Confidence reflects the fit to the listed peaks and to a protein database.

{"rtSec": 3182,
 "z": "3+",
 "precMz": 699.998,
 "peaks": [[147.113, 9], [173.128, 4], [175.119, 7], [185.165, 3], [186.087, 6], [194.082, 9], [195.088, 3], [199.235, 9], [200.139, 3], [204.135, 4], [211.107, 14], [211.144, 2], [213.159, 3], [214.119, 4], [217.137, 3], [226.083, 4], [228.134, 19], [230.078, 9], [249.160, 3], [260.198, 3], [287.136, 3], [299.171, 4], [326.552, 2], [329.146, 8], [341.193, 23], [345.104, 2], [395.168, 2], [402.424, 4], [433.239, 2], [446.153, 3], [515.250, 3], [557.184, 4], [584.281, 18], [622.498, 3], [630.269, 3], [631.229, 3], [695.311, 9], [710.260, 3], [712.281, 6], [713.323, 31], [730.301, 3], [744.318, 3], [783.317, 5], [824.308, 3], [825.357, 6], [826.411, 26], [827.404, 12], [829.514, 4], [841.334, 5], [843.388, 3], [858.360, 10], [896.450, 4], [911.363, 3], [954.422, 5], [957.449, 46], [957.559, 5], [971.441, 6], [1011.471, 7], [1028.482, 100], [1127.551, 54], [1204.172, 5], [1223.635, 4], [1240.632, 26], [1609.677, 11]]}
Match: VQNDDTGQLVAMIENEHGK
Reliability: secure, 99%
Modified residues: none | Calculated monoisotopic mass: 2096.9797 Da | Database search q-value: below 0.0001 | From protein: Titin (A0A5K4F423) | Position in protein: 1994-2012 | Protein's organism: Schistosoma mansoni | Residues whose order the peaks leave open: V1-Q2, N3-G7, N15-E16
Interpreted peaks: 147.113: y(1); 185.165: internal LV-CO; 186.087: internal GQ; 195.088: internal HG; 200.139: a(2); 204.135: y(2); 211.107: b(2)-NH3; 213.159: internal LV; 228.134: b(2); 230.078: internal ND; 287.136: internal TGQ; 299.171: internal GQL; 341.193: y(3); 345.104: internal NDD; 446.153: internal NDDT; 584.281: y(5); 695.311: y(6)-H2O; 713.323: y(6); 730.301: b(7); 826.411: y(7); 841.334: b(8)-NH3; 858.360: b(8); 954.422: b(9)-NH3; 957.449: y(8); 971.441: b(9); 1028.482: y(9); 1127.551: y(10); 1240.632: y(11)

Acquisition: Organism: Schistosoma mansoni. Recorded for this sample: material: esophageal fragment; time: adult, 45 days after mouse infection. The protease here was trypsin.